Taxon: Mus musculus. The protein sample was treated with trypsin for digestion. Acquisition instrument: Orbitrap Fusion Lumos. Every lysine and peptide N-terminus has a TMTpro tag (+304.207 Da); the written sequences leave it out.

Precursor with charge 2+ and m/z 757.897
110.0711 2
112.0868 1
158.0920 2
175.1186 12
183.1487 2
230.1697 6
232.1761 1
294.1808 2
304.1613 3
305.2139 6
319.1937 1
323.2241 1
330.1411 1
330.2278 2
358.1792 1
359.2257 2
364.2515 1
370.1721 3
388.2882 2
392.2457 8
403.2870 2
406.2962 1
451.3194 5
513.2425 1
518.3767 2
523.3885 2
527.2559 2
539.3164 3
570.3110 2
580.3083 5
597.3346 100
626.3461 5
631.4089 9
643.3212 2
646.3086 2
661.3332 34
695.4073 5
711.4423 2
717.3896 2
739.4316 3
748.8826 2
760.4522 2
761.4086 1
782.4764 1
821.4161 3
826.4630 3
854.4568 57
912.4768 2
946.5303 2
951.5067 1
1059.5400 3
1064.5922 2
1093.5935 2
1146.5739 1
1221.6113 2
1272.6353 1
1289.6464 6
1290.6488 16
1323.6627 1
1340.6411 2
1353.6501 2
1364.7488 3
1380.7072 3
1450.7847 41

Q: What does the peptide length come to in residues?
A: Residues: 10.

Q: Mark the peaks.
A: immonium R-NH3 at 112.0868 | y1-NH3+ at 158.0920 | y1+ at 175.1186 | y2+ at 304.1613 | whole tag at 305.2139 | internal PLM(ox) at 358.1792 | a1+ at 364.2515 | b1+ at 392.2457 | b2+ at 539.3164 | y5-CH4SO+ at 597.3346 | b3+ at 626.3461 | y5-H2O+ at 643.3212 | y5+ at 661.3332 | b4+ at 739.4316 | p-H2O++ at 748.8826 | a5+ at 826.4630 | b5+ at 854.4568 | y8-CH4SO+ at 912.4768 | b6+ at 951.5067 | y9-CH4SO+ at 1059.5400 | b7+ at 1064.5922

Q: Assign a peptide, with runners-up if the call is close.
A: SFSLDPLM(ox)ER (prob. 99%)

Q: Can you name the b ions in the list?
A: b1, b2, b3, b4, b5, b6 and b7.

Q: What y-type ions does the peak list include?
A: y1, y2 and y5.